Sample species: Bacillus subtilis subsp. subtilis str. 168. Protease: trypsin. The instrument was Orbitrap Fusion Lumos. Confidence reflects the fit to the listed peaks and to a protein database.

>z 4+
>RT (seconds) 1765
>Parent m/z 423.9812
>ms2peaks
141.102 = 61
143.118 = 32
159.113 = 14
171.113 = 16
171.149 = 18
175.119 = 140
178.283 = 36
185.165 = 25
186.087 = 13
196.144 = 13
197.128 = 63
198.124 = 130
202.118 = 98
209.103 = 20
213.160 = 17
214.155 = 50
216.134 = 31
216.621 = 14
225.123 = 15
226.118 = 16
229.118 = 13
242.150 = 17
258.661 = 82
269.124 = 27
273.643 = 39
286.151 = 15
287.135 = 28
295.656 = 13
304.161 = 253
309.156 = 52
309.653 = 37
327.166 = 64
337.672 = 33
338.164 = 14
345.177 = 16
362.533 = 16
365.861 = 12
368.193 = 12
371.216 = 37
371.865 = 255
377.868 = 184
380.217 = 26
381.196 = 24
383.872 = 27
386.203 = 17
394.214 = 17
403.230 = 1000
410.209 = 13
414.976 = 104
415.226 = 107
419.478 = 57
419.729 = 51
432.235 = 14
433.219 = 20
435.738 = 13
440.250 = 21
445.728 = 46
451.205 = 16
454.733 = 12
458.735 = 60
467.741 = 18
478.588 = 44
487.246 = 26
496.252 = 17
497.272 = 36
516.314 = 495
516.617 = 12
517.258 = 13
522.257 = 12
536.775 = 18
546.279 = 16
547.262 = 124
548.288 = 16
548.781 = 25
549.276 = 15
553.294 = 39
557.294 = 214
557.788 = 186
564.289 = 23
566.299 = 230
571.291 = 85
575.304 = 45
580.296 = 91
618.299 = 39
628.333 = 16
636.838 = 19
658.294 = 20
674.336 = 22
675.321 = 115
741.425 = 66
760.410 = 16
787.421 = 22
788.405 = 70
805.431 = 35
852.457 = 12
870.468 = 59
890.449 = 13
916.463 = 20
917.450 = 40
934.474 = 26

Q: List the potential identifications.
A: QIAHNAGLEGSVIVER
Probability correct: 0.99
Close rivals: nothing close

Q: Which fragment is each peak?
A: 175.119 (y1+), 304.161 (y2+), 403.230 (y3+), 202.118 (y3++), 516.314 (y4+), 258.661 (y4++), 242.150 (b2+), 564.289 (b5+), 805.431 (b8+), 934.474 (b9+), 467.741 (b9++), 496.252 (b10++), 286.151 (y2-H2O+), 287.135 (y2-NH3+), 386.203 (y3-NH3+), 741.425 (y7-H2O+), 371.216 (y7-H2O++), 870.468 (y8-H2O+), 435.738 (y8-H2O++), 225.123 (b2-NH3+), 432.235 (b4-H2O+), 433.219 (b4-NH3+), 216.621 (b4-H2O++), 546.279 (b5-H2O+), 547.262 (b5-NH3+), 273.643 (b5-H2O++), 618.299 (b6-NH3+), 309.653 (b6-NH3++), 674.336 (b7-H2O+), 675.321 (b7-NH3+), 337.672 (b7-H2O++), 338.164 (b7-NH3++), 787.421 (b8-H2O+), 788.405 (b8-NH3+), 394.214 (b8-H2O++), 916.463 (b9-H2O+), 917.450 (b9-NH3+), 458.735 (b9-H2O++), 487.246 (b10-H2O++), 580.296 (b12-H2O++), 636.838 (b13-H2O++), 214.155 (a2+), 419.478 (p-H2O++++), 419.729 (p-NH3++++), 143.118 (internal GL-CO), 171.113 (internal GL), 185.165 (internal VI-CO), 186.087 (internal NA), 209.103 (internal AH), 213.160 (internal VI), 229.118 (internal VE)

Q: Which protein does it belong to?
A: Chaperonin GroEL (groEL, P28598), residues 450 to 465.

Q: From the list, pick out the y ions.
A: y1, y2, y3 and y4.

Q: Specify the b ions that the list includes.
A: b2, b5, b8, b9 and b10.

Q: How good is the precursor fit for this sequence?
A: The calculated m/z is 423.9811, so the error is +0.1 ppm.